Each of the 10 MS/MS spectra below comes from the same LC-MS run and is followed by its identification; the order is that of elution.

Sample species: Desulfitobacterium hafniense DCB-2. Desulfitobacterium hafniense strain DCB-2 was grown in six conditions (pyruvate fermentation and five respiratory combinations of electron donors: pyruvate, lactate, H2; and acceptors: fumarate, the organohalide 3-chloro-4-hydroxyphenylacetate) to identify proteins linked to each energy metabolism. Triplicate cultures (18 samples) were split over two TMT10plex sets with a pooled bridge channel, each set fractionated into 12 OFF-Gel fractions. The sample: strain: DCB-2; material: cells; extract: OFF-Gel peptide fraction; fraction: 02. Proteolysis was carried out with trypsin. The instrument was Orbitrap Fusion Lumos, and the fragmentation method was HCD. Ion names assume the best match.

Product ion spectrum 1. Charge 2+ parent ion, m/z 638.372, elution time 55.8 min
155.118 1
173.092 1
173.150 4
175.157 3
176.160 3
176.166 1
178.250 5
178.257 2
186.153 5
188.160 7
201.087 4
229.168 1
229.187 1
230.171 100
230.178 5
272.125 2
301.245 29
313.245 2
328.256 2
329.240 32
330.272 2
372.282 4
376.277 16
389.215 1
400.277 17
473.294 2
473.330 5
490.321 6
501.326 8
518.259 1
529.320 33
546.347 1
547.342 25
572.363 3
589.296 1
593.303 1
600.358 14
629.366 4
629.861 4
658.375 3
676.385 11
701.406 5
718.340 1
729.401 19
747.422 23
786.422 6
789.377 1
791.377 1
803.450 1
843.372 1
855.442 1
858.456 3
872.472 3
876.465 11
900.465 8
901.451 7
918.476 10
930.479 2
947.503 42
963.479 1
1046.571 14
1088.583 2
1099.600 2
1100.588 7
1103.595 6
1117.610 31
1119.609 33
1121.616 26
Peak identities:
376.28 y1 +K(tmt)
490.32 y2 +N
547.34 y3 +G
676.39 y4 +E
747.42 y5 +A
876.47 y6 +E
947.50 y7 +A
329.24 b1 +(tmt)-V
400.28 b2 +A
529.32 b3 +E
600.36 b4 +A
729.40 b5 +E
786.42 b6 +G
900.47 b7 +N
473.29 y2-NH3
658.38 y4-H2O
858.46 y6-H2O
930.48 y7-NH3
301.25 a1
372.28 a2
501.33 a3
572.36 a4
701.41 a5
872.47 a7
629.37 precursor-H2O^2
629.86 precursor-NH3^2
173.09 AE-CO internal
201.09 AE internal
272.13 AEA internal
230.17 intact tag
Peptide call: (tmt)-VAEAEGNK(tmt)
Estimated probability: 99%

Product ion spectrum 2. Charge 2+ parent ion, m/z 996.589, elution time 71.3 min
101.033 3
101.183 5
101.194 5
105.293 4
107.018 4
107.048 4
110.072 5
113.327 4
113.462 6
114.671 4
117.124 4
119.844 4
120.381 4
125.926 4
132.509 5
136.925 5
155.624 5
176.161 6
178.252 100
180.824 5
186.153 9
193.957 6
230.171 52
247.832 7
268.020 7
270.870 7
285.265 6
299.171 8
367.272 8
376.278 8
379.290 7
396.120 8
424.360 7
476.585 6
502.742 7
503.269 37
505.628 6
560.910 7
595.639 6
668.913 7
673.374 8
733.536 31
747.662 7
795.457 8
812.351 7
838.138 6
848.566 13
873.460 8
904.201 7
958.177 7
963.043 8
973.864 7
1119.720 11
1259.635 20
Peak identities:
376.28 y1 +K(tmt)
733.54 y2 +K(tmt)
848.57 y3 +D
1119.72 y6 +TGI
503.27 b3 +(tmt)-TGD
673.37 b5 +VA
873.46 b7 +EA
1259.64 b11
230.17 intact tag
Peptide call: (tmt)-TGDVAEATGIDK(tmt)K(tmt)
Estimated probability: 99%

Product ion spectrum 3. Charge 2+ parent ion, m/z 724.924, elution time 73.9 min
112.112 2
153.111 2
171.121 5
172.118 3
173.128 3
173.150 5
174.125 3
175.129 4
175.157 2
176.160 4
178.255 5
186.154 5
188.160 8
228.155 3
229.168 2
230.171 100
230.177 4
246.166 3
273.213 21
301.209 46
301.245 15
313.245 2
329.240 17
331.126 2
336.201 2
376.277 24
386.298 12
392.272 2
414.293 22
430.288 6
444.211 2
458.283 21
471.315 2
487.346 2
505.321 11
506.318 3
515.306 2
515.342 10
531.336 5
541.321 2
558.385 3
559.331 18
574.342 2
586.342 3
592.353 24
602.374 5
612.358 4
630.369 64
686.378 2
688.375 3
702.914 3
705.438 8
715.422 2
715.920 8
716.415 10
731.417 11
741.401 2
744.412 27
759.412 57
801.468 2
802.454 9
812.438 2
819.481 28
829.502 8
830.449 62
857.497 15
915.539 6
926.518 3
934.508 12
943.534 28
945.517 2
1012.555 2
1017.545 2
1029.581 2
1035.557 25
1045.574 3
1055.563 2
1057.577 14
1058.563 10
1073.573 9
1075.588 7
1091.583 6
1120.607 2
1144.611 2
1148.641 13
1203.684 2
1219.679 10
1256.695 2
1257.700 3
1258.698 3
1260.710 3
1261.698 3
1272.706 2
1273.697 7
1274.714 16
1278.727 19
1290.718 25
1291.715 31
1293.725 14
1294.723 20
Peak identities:
376.28 y1 +K(tmt)
505.32 y2 +E
592.35 y3 +S
705.44 y4 +L
819.48 y5 +N
934.51 y6 +D
1035.56 y7 +T
1148.64 y8 +I
301.21 b1 +(tmt)-A
414.29 b2 +I
515.34 b3 +T
630.37 b4 +D
744.41 b5 +N
857.50 b6 +L
1073.57 b8 +SE
574.34 y3-H2O
801.47 y5-H2O
802.45 y5-NH3
1017.55 y7-H2O
612.36 b4-H2O
926.52 b7-H2O
1055.56 b8-H2O
273.21 a1
386.30 a2
487.35 a3
602.37 a4
829.50 a6
1045.57 a8
715.92 precursor-H2O^2
716.42 precursor-NH3^2
331.13 TDN internal
444.21 ITDN internal
230.17 intact tag
Peptide call: (tmt)-AITDNLSEK(tmt)
Estimated probability: 99%

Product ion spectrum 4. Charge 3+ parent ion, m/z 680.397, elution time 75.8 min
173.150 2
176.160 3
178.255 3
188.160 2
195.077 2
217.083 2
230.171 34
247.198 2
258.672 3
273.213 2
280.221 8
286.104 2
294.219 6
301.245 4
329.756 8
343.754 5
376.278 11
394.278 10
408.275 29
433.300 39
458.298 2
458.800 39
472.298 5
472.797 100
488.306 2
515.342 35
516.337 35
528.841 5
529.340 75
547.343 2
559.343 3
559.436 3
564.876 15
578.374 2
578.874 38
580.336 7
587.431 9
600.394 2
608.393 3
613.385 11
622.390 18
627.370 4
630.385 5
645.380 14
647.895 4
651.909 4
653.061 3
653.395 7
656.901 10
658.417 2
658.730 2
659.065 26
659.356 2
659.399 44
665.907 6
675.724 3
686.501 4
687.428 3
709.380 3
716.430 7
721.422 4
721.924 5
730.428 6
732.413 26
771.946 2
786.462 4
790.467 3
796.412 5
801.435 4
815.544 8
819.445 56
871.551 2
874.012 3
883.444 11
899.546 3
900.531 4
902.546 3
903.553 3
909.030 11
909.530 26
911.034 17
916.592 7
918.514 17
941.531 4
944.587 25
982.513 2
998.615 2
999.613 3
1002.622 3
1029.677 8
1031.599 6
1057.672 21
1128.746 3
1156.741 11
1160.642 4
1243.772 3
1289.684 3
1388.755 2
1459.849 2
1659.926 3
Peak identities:
376.28 y1 +K(tmt)
433.30 y2 +G
580.34 y3 +M(ox)
709.38 y4 +E
796.41 y5 +S
883.44 y6 +S
982.51 y7 +V
587.43 b1 +(tmt)-K(tmt)
294.22 b1^2
686.50 b2 +V
343.75 b2^2
815.54 b3 +E
408.28 b3^2
944.59 b4 +E
472.80 b4^2
1057.67 b5 +L
529.34 b5^2
1156.74 b6 +V
578.87 b6^2
1243.77 b7 +S
622.39 b7^2
665.91 b8^2 +S
1459.85 b9 +E
730.43 b9^2
516.34 y3-CH4SO
645.38 y4-CH4SO
732.41 y5-CH4SO
819.45 y6-CH4SO
918.51 y7-CH4SO
1031.60 y8-CH4SO
1160.64 y9-CH4SO
1289.68 y10-CH4SO
1388.76 y11-CH4SO
613.39 b7-H2O^2
656.90 b8-H2O^2
721.42 b9-H2O^2
559.44 a1
916.59 a4
1029.68 a5
1128.75 a6
659.07 precursor-CH4SO^3
217.08 SE internal
230.17 intact tag
659.40 precursor-CH4SO^3 isotope
721.92 b9-H2O^2 isotope
Peptide call: (tmt)-K(tmt)VEELVSSEM(ox)GK(tmt)
Estimated probability: 99%

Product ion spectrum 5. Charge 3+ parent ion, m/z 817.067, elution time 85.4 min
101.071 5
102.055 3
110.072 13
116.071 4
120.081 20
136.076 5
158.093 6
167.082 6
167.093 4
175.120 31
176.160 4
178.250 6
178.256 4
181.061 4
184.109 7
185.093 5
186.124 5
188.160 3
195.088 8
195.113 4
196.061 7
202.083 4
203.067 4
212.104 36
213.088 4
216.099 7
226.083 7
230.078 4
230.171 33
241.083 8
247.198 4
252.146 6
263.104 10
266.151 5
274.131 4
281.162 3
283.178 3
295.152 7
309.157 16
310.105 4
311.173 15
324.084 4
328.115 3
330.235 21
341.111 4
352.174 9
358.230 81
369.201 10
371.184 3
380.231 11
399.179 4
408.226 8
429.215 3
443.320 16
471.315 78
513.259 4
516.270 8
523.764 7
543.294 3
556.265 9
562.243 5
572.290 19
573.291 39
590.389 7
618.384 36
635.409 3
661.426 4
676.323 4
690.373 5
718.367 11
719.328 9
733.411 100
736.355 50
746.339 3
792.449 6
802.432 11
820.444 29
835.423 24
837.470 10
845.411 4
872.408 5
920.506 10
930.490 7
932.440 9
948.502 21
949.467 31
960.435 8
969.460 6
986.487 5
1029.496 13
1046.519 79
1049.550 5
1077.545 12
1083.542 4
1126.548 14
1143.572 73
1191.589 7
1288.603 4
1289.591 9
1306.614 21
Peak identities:
175.12 y1 +R
369.20 y3 +GH
516.27 y4 +F
573.29 y5 +G
736.36 y6 +Y
835.42 y7 +V
949.47 y8 +N
1046.52 y9 +P
523.76 y9^2
1143.57 y10 +P
572.29 y10^2
358.23 b1 +(tmt)-Q
471.32 b2 +I
618.38 b3 +F
733.41 b4 +D
820.44 b5 +S
948.50 b6 +Q
1077.55 b7 +E
1191.59 b8 +N
1306.61 b9 +D
158.09 y1-NH3
295.15 y2-NH3
352.17 y3-NH3
556.27 y5-NH3
719.33 y6-NH3
932.44 y8-NH3
1029.50 y9-NH3
1126.55 y10-NH3
802.43 b5-H2O
930.49 b6-H2O
1288.60 b9-H2O
1289.59 b9-NH3
330.24 a1
443.32 a2
590.39 a3
792.45 a5
920.51 a6
1049.55 a7
167.09 GH-CO internal
184.11 PN-CO internal
185.09 DP-CO internal
195.09 GH internal
195.11 PP internal
202.08 ND-CO internal
203.07 DS internal
212.10 PN internal
213.09 DP internal
216.10 SQ internal
230.08 ND internal
263.10 FD internal
309.16 PPN internal
311.17 PNV internal
399.18 GFGH internal
408.23 PPNV internal
101.07 immonium Q
102.06 immonium E
110.07 immonium H
120.08 immonium F
136.08 immonium Y
230.17 intact tag
Peptide call: (tmt)-QIFDSQENDPPNVYGFGHR
Estimated probability: 99%

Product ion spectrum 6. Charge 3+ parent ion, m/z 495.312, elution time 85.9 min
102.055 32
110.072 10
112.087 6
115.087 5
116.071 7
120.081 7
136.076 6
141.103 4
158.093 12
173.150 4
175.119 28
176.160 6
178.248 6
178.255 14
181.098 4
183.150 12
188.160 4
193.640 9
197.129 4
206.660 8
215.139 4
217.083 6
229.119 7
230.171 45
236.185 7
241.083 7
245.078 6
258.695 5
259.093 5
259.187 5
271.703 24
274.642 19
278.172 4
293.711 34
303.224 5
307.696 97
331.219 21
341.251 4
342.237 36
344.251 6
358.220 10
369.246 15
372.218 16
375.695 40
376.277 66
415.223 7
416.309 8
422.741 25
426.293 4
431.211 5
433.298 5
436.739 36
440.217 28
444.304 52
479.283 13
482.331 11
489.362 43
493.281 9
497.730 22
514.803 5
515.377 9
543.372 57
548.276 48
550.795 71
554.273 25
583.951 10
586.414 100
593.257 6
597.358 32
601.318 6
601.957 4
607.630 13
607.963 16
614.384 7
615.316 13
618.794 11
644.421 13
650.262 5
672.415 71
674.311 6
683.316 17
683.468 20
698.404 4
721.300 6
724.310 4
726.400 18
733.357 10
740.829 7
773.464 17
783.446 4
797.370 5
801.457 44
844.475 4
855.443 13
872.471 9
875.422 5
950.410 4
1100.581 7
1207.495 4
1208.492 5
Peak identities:
376.28 y1 +K(tmt)
489.36 y2 +L
586.41 y3 +P
293.71 y3^2
683.47 y4 +P
342.24 y4^2
331.22 b1 +(tmt)-T
444.30 b2 +L
543.37 b3 +V
672.42 b4 +E
801.46 b5 +E
426.29 b2-H2O
783.45 b5-H2O
303.22 a1
416.31 a2
515.38 a3
644.42 a4
773.46 a5
102.06 immonium E
230.17 intact tag
Peptide call: (tmt)-TLVEEPPLK(tmt)
Estimated probability: 99%

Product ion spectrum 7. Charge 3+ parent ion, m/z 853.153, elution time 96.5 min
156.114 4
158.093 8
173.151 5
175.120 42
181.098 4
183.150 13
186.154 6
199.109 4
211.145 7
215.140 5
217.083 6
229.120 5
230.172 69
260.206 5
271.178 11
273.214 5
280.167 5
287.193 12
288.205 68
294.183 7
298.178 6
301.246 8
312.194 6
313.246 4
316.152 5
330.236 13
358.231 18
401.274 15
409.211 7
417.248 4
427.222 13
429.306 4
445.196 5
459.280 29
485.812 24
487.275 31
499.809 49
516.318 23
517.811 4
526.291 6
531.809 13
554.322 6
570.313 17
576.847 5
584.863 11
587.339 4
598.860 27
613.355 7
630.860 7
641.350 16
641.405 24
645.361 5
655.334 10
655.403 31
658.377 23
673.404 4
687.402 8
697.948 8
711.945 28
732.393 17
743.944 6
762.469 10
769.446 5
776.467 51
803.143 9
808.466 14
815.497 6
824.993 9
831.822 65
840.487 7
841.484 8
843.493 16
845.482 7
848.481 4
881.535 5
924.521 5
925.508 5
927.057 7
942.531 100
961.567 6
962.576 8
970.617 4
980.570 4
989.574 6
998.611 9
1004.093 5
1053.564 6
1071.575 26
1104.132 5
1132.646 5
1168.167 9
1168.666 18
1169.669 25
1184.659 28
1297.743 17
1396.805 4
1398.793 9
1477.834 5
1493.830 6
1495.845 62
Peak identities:
175.12 y1 +R
288.21 y2 +I
417.25 y3 +E
516.32 y4 +V
645.36 y5 +E
732.39 y6 +S
845.48 y7 +I
942.53 y8 +P
1071.58 y9 +E
1184.66 y10 +L
1297.74 y11 +L
1398.79 y12 +T
1495.85 y13 +P
927.06 y14^2 +K(tmt)
962.58 y15^2 +A
287.19 b1 +(tmt)-G
358.23 b2 +A
487.28 b3 +E
531.81 b6^2 +M(ox)AK(tmt)
630.86 b8^2 +PT
687.40 b9^2 +L
743.94 b10^2 +L
808.47 b11^2 +E
158.09 y1-NH3
271.18 y2-NH3
924.52 y8-H2O
925.51 y8-NH3
1053.56 y9-H2O
1477.83 y13-H2O
570.31 b4-CH4SO
641.35 b5-CH4SO
998.61 b6-CH4SO
848.48 b12-NH3^2
330.24 a2
459.28 a3
831.82 precursor-CH4SO^3
181.10 PT-H2O internal
183.15 PI-CO internal
199.11 PT internal
211.15 PI internal
215.14 TL internal
217.08 SE internal
229.12 EV internal
280.17 PIS-H2O internal
294.18 PTL-H2O internal
298.18 PIS internal
312.19 PTL internal
316.15 SEV internal
427.22 EPIS internal
429.31 AK(tmt) internal
445.20 SEVE internal
526.29 PISEV internal
554.32 PTLLE internal
655.33 PISEVE internal
230.17 intact tag
Peptide call: (tmt)-GAEM(ox)AK(tmt)PTLLEPISEVEIR
Estimated probability: 99%

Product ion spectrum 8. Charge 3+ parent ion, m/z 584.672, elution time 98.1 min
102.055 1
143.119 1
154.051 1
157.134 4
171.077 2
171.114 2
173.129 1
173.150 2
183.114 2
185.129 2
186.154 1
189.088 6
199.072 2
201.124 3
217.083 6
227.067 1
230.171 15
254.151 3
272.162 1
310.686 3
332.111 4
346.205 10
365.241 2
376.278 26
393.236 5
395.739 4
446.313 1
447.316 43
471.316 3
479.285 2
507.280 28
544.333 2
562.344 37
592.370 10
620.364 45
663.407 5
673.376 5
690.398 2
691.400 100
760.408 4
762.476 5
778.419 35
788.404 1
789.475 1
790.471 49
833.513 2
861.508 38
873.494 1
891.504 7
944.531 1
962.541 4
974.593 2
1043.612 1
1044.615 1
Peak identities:
376.28 y1 +K(tmt)
447.32 y2 +A
562.34 y3 +D
778.42 y5 +SE
891.50 y6 +L
962.54 y7 +A
393.24 b1 +(tmt)-Y
507.28 b2 +N
620.36 b3 +L
691.40 b4 +A
790.47 b5 +V
861.51 b6 +A
974.59 b7 +L
544.33 y3-H2O
673.38 y4-H2O
760.41 y5-H2O
873.49 y6-H2O
944.53 y7-H2O
1043.61 b8-H2O
365.24 a1
479.29 a2
592.37 a3
663.41 a4
762.48 a5
833.51 a6
143.12 AV-CO internal
157.13 LA-CO internal
171.11 AV internal
173.13 LS-CO internal
183.11 LS-H2O internal
185.13 LA internal
189.09 SE-CO internal
199.07 SE-H2O internal
201.12 LS internal
217.08 SE internal
254.15 ALS-H2O internal
272.16 ALS internal
332.11 SED internal
102.06 immonium E
230.17 intact tag
1044.62 b8-H2O isotope
Peptide call: (tmt)-YNLAVALSEDAK(tmt)
Estimated probability: 99%

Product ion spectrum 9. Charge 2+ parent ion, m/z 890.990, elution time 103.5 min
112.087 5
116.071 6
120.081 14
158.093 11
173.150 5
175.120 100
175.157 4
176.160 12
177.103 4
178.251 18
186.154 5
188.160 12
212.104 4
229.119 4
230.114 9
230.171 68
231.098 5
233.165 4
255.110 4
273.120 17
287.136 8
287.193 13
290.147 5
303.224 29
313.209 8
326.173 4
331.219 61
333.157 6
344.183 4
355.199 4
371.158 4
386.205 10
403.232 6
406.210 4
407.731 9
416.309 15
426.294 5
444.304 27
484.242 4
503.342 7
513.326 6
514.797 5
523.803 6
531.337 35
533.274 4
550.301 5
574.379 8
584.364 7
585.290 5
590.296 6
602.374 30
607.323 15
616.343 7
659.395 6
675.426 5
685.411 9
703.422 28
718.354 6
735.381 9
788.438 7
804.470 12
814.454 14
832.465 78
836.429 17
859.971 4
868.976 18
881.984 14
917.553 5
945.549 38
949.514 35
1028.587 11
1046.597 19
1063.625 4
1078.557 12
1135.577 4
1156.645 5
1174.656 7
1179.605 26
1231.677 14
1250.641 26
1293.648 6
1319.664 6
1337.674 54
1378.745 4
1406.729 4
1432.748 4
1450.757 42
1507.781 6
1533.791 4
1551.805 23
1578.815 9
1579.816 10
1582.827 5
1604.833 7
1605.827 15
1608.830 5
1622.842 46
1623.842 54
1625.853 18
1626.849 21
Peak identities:
175.12 y1 +R
290.15 y2 +D
403.23 y3 +L
550.30 y4 +F
607.32 y5 +G
735.38 y6 +Q
836.43 y7 +T
949.51 y8 +L
1078.56 y9 +E
1179.61 y10 +T
1250.64 y11 +A
1337.67 y12 +S
1450.76 y13 +L
331.22 b1 +(tmt)-T
444.30 b2 +L
531.34 b3 +S
602.37 b4 +A
703.42 b5 +T
832.47 b6 +E
945.55 b7 +L
1046.60 b8 +T
1174.66 b9 +Q
1231.68 b10 +G
1378.75 b11 +F
158.09 y1-NH3
273.12 y2-NH3
386.21 y3-NH3
533.27 y4-NH3
718.35 y6-NH3
1319.66 y12-H2O
1432.75 y13-H2O
426.29 b2-H2O
513.33 b3-H2O
584.36 b4-H2O
685.41 b5-H2O
814.45 b6-H2O
1028.59 b8-H2O
1156.65 b9-H2O
303.22 a1
416.31 a2
503.34 a3
574.38 a4
675.43 a5
804.47 a6
917.55 a7
881.98 precursor-H2O^2
212.10 TQ-H2O internal
229.12 LD internal
230.11 TQ internal
231.10 TE internal
287.14 TQG internal
326.17 TEL-H2O internal
333.16 QGF internal
344.18 TEL internal
112.09 immonium R-NH3
120.08 immonium F
230.17 intact tag
Peptide call: (tmt)-TLSATELTQGFLDR
Estimated probability: 99%

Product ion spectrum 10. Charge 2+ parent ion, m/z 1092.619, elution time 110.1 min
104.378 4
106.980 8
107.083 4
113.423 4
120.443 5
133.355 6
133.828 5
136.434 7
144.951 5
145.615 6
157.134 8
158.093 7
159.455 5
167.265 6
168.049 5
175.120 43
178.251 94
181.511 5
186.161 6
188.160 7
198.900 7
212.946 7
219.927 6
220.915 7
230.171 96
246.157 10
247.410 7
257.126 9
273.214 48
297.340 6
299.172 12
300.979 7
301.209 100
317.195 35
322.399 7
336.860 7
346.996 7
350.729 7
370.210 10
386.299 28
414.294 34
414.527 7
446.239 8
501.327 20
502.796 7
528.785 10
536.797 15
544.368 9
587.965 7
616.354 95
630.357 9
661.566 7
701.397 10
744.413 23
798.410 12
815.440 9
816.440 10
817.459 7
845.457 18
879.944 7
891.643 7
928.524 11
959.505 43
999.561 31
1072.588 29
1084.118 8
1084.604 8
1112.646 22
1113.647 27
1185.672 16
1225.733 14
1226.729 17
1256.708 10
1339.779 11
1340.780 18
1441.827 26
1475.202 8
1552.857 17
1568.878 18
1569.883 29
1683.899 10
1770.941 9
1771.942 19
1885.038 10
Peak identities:
175.12 y1 +R
246.16 y2 +A
317.20 y3 +A
446.24 y4 +E
630.36 y6 +AI
701.40 y7 +A
815.44 y8 +N
928.52 y9 +L
999.56 y10 +A
1112.65 y11 +L
1225.73 y12 +L
1339.78 y13 +N
1568.88 y15 +QT
1683.90 y16 +D
1770.94 y17 +S
301.21 b1 +(tmt)-A
414.29 b2 +I
501.33 b3 +S
616.35 b4 +D
744.41 b5 +Q
845.46 b6 +T
959.51 b7 +N
1072.59 b8 +L
1185.67 b9 +L
1256.71 b10 +A
158.09 y1-NH3
798.41 y8-NH3
273.21 a1
386.30 a2
817.46 a6
257.13 NAA internal
299.17 ALN internal
370.21 ALNA internal
230.17 intact tag
1113.65 y11 isotope
1226.73 y12 isotope
1340.78 y13 isotope
1569.88 y15 isotope
1771.94 y17 isotope
Peptide call: (tmt)-AISDQTNLLALNAAIEAAR
Estimated probability: 99%